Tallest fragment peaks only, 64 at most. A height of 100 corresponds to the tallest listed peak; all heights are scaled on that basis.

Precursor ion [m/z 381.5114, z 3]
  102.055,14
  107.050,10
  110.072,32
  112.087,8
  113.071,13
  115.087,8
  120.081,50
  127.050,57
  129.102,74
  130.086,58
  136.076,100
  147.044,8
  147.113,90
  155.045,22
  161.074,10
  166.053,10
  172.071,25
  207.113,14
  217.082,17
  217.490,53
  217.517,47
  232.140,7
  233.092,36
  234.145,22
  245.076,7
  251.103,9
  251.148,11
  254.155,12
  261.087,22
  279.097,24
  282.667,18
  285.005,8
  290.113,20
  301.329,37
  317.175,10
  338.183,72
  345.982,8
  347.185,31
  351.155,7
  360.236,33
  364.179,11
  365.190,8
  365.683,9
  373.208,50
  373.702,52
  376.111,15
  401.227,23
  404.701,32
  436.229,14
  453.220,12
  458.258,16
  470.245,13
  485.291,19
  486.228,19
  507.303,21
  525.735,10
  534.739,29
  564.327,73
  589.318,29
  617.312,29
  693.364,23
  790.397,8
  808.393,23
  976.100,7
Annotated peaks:
147.113 y1 +K
360.236 y3 +GR
507.303 y4 +F
254.155 y4(2+)
564.327 y5 +G
282.667 y5(2+)
693.364 y6 +E
347.185 y6(2+)
808.393 y7 +D
404.701 y7(2+)
486.228 y8(2+) +Y
172.071 b2 +GN
129.102 y1-H2O
130.086 y1-NH3
338.183 y6-H2O(2+)
534.739 y9-NH3(2+)
155.045 b2-NH3
217.082 internal-DE-CO
245.076 internal-DE
251.103 internal-YD-CO
279.097 internal-YD
102.055 E immonium
112.087 R-NH3 immonium
120.081 F immonium
136.076 Y immonium
Sequences that fit:
#1 GNYDEGFGRK [99%]
PTMs: none
Mass error: -2.5 ppm
Matched intensity: 53%
Bond coverage: 7 of 9
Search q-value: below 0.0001
Source protein: LIM domain-containing protein 2 (Limd2, Q8BGB5)
Position in protein: 101-110

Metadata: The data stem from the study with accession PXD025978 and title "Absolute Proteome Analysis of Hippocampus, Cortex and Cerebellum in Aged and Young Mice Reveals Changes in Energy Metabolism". The sample was taken from Mus musculus. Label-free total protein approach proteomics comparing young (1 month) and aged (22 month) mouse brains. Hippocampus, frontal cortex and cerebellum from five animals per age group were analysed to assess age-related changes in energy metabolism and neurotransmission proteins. Sample details: strain: C57BL/10J; extract: SDS lysate, MED FASP LysC and trypsin digest. Proteolytic enzyme: trypsin. The peptide ions were fragmented by HCD; the mass spectrometer was Q Exactive HF.